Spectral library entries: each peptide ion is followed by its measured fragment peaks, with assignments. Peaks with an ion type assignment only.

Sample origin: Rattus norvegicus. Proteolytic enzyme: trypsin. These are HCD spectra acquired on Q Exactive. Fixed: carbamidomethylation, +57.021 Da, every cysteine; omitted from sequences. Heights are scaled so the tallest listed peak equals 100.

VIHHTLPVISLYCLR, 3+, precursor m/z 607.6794
169.134 40 internal PV-28
173.129 32 internal IS-28
175.119 29 y1
183.113 7 internal IS-18
185.165 19 a2
197.129 20 internal PV
201.123 17 internal IS
288.204 11 y2
350.220 9 b3
351.211 5 b6^2
399.735 13 b7^2
448.232 18 y3
487.276 6 b4
570.314 9 b5-18
588.317 13 b5
611.295 67 y4
673.412 6 a6
683.398 29 b6-18
701.410 47 b6
724.380 35 y5
798.456 7 b7
811.412 100 y6
897.527 30 b8
924.494 47 y7
1079.635 7 b10-18
ID confidence: 99%